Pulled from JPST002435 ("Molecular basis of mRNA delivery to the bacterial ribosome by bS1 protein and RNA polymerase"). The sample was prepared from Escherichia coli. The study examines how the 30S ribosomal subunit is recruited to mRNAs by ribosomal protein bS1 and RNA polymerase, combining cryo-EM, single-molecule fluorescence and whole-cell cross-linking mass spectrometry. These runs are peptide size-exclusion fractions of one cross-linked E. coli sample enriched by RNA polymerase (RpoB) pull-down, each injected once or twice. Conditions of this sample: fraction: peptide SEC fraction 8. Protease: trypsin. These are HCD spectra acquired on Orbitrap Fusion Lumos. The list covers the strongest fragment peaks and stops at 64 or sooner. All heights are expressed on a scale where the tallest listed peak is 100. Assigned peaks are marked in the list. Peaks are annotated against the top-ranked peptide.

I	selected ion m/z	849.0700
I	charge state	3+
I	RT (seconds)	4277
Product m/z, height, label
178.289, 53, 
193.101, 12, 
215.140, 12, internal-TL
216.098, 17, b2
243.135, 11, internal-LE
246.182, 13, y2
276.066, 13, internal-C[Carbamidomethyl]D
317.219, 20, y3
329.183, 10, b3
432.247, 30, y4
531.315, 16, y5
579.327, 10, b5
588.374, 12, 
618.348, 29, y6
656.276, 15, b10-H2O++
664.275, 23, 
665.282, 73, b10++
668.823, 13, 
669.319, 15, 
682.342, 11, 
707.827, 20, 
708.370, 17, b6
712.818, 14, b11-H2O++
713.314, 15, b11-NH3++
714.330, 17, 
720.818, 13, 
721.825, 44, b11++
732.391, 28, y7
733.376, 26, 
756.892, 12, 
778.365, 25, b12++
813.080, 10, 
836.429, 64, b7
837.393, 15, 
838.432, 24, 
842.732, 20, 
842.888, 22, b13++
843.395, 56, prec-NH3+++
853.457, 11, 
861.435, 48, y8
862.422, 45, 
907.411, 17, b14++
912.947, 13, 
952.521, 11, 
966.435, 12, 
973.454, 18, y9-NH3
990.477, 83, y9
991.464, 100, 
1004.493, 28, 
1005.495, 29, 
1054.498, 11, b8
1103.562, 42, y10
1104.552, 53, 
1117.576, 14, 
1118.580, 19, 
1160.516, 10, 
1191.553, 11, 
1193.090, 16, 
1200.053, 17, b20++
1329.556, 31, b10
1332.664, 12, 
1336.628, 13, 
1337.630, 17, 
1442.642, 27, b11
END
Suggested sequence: NTLLHEQW[Dioxidation]C[Carbamidomethyl]DLLEENSVDAVK (0.90)
Modified residues: dioxidation on W8 and carbamidomethylation on C9
Precursor error: +3.1 ppm
Backbone bonds with an ion: 17 of 20
From protein: DNA-directed RNA polymerase subunit beta' (rpoC, P0A8T8)
Protein positions: 861-881
Protein's organism: Escherichia coli